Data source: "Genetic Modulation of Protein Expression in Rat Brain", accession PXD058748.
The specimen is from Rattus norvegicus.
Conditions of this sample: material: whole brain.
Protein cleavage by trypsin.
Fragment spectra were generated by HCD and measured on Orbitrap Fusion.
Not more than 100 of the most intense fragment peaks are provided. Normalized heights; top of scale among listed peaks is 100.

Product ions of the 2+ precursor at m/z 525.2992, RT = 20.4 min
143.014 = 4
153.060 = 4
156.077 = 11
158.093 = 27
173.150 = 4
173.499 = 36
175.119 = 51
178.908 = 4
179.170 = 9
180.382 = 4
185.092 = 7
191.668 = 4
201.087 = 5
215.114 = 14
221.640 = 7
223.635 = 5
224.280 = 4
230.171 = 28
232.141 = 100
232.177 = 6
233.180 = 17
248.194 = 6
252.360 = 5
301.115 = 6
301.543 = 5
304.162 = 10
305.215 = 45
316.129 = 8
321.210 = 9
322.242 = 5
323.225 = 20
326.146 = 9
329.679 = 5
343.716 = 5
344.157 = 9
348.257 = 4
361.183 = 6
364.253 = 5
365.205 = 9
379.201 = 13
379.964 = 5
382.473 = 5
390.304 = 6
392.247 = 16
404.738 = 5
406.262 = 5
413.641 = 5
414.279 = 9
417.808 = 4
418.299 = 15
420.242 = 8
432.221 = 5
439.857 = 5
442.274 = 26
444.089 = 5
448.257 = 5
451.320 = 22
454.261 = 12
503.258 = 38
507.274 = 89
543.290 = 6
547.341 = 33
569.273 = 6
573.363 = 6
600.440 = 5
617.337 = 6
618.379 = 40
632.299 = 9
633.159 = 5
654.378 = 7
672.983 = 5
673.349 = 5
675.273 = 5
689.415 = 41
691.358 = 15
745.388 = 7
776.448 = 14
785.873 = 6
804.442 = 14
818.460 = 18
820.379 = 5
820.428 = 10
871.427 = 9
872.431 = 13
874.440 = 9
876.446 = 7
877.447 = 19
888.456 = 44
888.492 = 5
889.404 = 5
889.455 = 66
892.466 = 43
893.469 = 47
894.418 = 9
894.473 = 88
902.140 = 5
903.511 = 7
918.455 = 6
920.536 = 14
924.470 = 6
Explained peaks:
m/z 158.093: y1-NH3
m/z 175.119: y1
m/z 215.114: y2-NH3
m/z 232.141: y2
m/z 305.215: intact tag
m/z 344.157: y3-NH3
m/z 361.183: y3
m/z 390.304: a1
m/z 418.299: b1
m/z 432.221: y4
m/z 503.258: y5
m/z 547.341: b2
m/z 618.379: b3
m/z 632.299: y6
m/z 689.415: b4
m/z 818.460: b5
Rank 1: (+304.21)-LEAAEGR
Reliability: toss-up, 40%
Next best: (+304.21)-IEAAEGR, toss-up, 40%